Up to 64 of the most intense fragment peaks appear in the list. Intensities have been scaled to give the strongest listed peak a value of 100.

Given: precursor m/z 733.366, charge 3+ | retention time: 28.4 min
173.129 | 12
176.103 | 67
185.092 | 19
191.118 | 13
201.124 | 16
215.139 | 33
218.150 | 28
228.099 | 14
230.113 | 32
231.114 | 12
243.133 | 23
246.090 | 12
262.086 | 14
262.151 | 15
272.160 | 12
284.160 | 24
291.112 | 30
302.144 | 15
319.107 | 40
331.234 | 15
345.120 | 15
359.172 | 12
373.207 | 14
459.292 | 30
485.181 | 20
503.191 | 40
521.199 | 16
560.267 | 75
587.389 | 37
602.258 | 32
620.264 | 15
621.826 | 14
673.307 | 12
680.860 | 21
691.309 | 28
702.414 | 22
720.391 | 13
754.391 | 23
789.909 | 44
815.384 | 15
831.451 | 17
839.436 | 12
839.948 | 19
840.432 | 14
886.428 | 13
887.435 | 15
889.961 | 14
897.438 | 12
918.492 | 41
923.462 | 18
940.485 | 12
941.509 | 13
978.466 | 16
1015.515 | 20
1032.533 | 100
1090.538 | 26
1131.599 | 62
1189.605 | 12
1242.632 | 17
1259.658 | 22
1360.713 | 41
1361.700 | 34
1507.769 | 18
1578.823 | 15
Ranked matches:
* (cam)-TC(cam)TTVAFTQVNSEDKGALAK	moderate
Fragment assignments: y2-NH3 at 201.124; y2 at 218.150; int(TQ) at 230.113; int(C(cam)T) at 262.086; int(TVA) at 272.160; a2 at 291.112; b2 at 319.107; y3 at 331.234; int(TTVA) at 373.207; y5 at 459.292; b4-H2O at 503.191; b4 at 521.199; y6 at 587.389; b5-H2O at 602.258; b5 at 620.264; y12-NH3++ at 621.826; b6-H2O at 673.307; y13++ at 680.860; b6 at 691.309; y7 at 702.414; y14++ at 754.391; y15++ at 789.909; y8 at 831.451; y16++ at 839.436; y17++ at 889.961; y9 at 918.492; y18++ at 940.485; y10-NH3 at 1015.515; y10 at 1032.533; y11 at 1131.599; y12-NH3 at 1242.632; y12 at 1259.658; y13 at 1360.713; y14 at 1507.769; y15 at 1578.823

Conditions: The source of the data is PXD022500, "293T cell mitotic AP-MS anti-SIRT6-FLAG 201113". The sample was taken from Homo sapiens. Sample details: strain: HEK293T; material: cells; treatment: paclitaxel (mitotic arrest); time: mitosis; medium: DMEM with 10% fetal bovine serum; extract: anti-FLAG immunoprecipitation, in-gel digest. Peptides were generated by digestion with trypsin. The fragmentation method was HCD, and the measurements were made on Q Exactive HF.